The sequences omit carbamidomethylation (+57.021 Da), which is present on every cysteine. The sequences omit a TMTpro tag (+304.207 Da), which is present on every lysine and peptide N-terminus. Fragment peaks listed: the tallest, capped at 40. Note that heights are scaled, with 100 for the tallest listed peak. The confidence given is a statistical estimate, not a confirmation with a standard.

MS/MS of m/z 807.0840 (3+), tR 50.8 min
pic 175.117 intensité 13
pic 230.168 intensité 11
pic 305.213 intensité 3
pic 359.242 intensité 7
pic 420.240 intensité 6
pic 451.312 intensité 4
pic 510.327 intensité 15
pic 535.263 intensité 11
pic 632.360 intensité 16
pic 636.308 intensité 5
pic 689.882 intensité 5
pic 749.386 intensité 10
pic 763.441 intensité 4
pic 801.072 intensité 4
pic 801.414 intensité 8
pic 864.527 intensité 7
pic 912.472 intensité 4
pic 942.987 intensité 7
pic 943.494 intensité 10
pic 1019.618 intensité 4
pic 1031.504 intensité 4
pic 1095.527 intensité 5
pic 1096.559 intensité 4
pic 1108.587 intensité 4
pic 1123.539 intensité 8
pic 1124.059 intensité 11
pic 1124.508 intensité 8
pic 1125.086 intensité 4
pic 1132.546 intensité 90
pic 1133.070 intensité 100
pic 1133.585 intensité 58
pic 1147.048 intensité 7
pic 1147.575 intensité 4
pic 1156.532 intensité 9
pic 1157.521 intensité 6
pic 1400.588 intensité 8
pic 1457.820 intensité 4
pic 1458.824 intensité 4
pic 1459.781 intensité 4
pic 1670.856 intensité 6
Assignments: y1 at 175.117; cleaved tag at 305.213; y3 at 359.242; b1 at 420.240; y6 2+ at 510.327; b2 at 535.263; y8 2+ at 632.360; b3 at 636.308; y9 2+ at 689.882; b4 at 749.386; p-H2O 3+ at 801.072; p-NH3 3+ at 801.414; b5 at 912.472; y13 2+ at 942.987; y13 2+ isotope at 943.494; b7 at 1156.532; b9 at 1400.588; y11 at 1670.856
Best match: DDTIYEDEDVKEAIR, 99%
PTMs: only the fixed ones | Formula: C92[13C]14H169N21[15N]4O38 | Share of listed intensity explained: 29% | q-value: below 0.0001 | Protein: Cytochrome b-c1 complex subunit 7 (UQCRB, P14927) | Protein positions: 35-49 | Order not fixed by the main ion series: E8-D9, V10-E12, A13-I14

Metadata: Species in the dataset: Homo sapiens and Bos taurus. Sample details: strain: Expi293; material: cell line tryptic peptides; treatment: Tris quench. Protease used: trypsin. The measurements used Orbitrap Ascend as the mass spectrometer and HCD for fragmentation.